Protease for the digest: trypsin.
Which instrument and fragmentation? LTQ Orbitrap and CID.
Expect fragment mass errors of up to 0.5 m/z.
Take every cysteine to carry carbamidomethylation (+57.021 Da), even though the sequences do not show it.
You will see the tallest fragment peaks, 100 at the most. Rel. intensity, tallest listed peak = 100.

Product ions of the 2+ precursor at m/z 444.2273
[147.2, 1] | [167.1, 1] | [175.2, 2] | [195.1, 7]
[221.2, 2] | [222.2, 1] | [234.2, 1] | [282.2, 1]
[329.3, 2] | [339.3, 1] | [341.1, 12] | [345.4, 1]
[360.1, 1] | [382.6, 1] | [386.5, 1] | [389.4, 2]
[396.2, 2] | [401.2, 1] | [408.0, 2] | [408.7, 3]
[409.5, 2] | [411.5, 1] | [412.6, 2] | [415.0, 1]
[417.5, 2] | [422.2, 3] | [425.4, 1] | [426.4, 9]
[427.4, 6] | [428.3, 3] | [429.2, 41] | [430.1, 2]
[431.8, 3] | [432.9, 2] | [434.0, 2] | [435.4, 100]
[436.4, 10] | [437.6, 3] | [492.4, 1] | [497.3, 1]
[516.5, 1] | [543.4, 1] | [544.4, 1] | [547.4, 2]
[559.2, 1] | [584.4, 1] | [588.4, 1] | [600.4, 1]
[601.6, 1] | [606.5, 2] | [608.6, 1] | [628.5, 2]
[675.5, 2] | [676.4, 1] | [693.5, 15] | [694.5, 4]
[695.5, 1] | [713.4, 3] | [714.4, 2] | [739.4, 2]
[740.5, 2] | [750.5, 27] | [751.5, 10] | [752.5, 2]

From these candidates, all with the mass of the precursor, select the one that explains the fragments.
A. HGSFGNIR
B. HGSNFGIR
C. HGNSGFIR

Answer: B, HGSNFGIR.

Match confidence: near certain
Explained peaks: precursor-18^2+ = 435.4, y7 = 750.5, y6 = 693.5, y7 M+1 = 751.5, b2 = 195.1, y6 M+1 = 694.5, b7 = 713.4, y5 = 606.5, y1 = 175.2, b7 M+1 = 714.4